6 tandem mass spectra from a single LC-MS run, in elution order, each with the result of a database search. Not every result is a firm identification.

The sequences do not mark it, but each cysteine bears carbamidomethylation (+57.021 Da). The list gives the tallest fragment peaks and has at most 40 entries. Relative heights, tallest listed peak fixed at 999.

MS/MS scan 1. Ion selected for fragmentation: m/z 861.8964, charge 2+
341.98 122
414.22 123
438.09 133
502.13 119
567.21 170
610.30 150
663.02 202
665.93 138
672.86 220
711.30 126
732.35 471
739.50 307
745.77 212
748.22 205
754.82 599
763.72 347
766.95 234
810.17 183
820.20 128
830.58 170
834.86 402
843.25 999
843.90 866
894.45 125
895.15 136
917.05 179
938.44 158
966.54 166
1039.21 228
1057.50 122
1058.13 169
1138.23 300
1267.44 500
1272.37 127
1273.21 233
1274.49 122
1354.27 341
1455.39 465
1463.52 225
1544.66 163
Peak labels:
438.09 → y4+
567.21 → y5+ +E
895.15 → y9+
966.54 → y10+ +A
1057.50 → b12+
1544.66 → b17+
610.30 → b7-H2O+
739.50 → b8-H2O+
938.44 → b11-H2O+
Match: AAVEGTVEAGATVESTAC (confidence 0.90)
Elemental formula: C69H115N19O30S
Theoretical neutral mass: 1721.7778 Da
From protein: Nuclear autoantigenic sperm protein (NASP, P49321)
Order taken from the database: A1-E8, G10-T12, S15-A17

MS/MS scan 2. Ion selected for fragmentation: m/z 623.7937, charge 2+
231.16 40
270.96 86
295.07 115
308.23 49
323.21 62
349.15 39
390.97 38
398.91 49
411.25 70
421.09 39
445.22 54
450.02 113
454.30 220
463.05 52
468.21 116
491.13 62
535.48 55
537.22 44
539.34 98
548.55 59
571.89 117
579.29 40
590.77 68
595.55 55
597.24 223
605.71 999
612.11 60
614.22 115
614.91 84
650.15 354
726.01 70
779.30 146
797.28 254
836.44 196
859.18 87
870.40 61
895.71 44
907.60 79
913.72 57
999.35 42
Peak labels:
349.15 → y3+ +TTK
650.15 → y6+ +EAT
836.44 → y8+ +GE
907.60 → y9+ +A
454.30 → y9++
411.25 → b4+
468.21 → b5+ +G
597.24 → b6+ +E
797.28 → b8+ +EA
999.35 → b10+ +TT
231.16 → y2-NH3+
323.21 → b3-NH3+
579.29 → b6-H2O+
870.40 → a9+
450.02 → b5-H2O+ or y4+
779.30 → y7+ or b8-H2O+
614.91 → p-H2O++
Match: [Gln->pyro-Glu]-QLDAGEEATTTK (confidence 0.95)
Elemental formula: C51H83N13O23
Theoretical neutral mass: 1245.5725 Da
From protein: Prolyl 4-hydroxylase subunit alpha-2 (P4HA2, O15460)
Order taken from the database: Q1-D3, E7-A8, T11-K12

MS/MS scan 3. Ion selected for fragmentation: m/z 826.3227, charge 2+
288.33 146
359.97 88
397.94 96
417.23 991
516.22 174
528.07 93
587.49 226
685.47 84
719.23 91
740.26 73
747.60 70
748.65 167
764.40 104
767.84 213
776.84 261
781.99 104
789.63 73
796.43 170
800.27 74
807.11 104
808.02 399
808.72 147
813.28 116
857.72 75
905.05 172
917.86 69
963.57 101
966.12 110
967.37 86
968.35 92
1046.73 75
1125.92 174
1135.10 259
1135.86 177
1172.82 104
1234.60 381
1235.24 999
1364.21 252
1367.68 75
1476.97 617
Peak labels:
288.33 → y2+ +LR
417.23 → y3+ +E
516.22 → y4+ +V
587.49 → y5+ +A
963.57 → y8+ +ESC
719.23 → y12++
776.84 → y13++ +D
905.05 → b8+
1235.24 → b11+ +CAV
1364.21 → b12+ +E
767.84 → y13-H2O++
800.27 → b7-H2O+
Match: [Acetyl]-GDEDDDESCAVELR (confidence 0.95)
Elemental formula: C63H98N18O32S
Theoretical neutral mass: 1650.6315 Da
From protein: Ribosomal protein S6 kinase alpha-4 (RPS6KA4, O75676)
Order taken from the database: E3-D6, E7-S8, L13-R14

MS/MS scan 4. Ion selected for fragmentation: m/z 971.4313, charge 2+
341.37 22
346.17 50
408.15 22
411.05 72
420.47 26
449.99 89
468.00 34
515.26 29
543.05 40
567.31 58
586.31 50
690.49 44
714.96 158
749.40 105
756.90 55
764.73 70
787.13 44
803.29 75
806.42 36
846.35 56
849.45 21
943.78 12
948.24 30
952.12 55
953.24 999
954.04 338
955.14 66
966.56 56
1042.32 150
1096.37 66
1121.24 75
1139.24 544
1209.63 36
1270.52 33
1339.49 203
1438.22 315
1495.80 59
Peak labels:
1042.32 → y9+
1139.24 → y10+ +P
1339.49 → y12+ +SL
1438.22 → y13+ +V
346.17 → b3+ +[Acetyl]-STD
803.29 → b8+
1121.24 → y10-H2O+
Match: [Acetyl]-STDTGVSLPSYEEDQGSK (confidence 0.90)
Elemental formula: C80H124N20O36
Theoretical neutral mass: 1940.8487 Da
From protein: HIG1 domain family member 1A, mitochondrial (HIGD1A, Q9Y241)
Order taken from the database: S1-D3, T4-G5, S7-L8, S10-K18

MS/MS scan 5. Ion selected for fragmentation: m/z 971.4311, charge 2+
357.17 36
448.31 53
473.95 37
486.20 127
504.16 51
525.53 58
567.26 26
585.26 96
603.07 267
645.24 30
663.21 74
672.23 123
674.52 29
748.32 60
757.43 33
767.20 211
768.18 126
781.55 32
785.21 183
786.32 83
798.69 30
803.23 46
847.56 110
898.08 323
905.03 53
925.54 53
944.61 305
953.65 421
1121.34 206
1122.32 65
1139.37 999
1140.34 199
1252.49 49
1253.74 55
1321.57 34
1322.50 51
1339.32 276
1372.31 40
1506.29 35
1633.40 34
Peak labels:
663.21 → y6+
1139.37 → y10+
1252.49 → y11+ +L
1339.32 → y12+ +S
748.32 → y14++ +GV
798.69 → y15++ +T
504.16 → b5+
603.07 → b6+ +V
803.23 → b8+ +SL
645.24 → y6-H2O+
1121.34 → y10-H2O+
1321.57 → y12-H2O+
1322.50 → y12-NH3+
847.56 → y16-H2O++
898.08 → y17-H2O++
486.20 → b5-H2O+
585.26 → b6-H2O+
672.23 → b7-H2O+
785.21 → b8-H2O+
1633.40 → b15-H2O+
786.32 → b8-H2O+ isotope
1140.34 → y10+ isotope
Match: [Acetyl]-STDTGVSLPSYEEDQGSK (confidence 0.90)
Elemental formula: C80H124N20O36
Theoretical neutral mass: 1940.8487 Da
From protein: HIG1 domain family member 1A, mitochondrial (HIGD1A, Q9Y241)
Order taken from the database: S1-D3, P9-E12, E13-K18

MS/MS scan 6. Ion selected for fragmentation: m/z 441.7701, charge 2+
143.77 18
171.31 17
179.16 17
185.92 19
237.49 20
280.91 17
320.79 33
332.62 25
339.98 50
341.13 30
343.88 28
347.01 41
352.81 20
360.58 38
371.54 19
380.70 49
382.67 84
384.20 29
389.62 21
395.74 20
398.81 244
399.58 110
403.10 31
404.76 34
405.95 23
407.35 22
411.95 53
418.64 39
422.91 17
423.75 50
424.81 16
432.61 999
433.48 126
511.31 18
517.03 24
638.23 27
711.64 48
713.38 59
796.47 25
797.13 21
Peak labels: no assignments
Match: none found

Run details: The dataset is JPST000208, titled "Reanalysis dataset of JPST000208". Sample organism: Homo sapiens. SILAC-labelled cell lysates (SW480 light, SW620 heavy) mixed, digested, separated by strong cation exchange fractionation followed by reversed-phase nanoLC-MS/MS with CID on an LTQ Orbitrap Velos. Recorded for this sample: material: cultured cells; health: colorectal cancer; mixed cell lines: SW480 (non-metastatic) and SW620 (metastatic). Proteolysis: trypsin. Spectra were acquired on LTQ Orbitrap Velos. Low-resolution MS/MS; allow 0.5 m/z on fragment masses.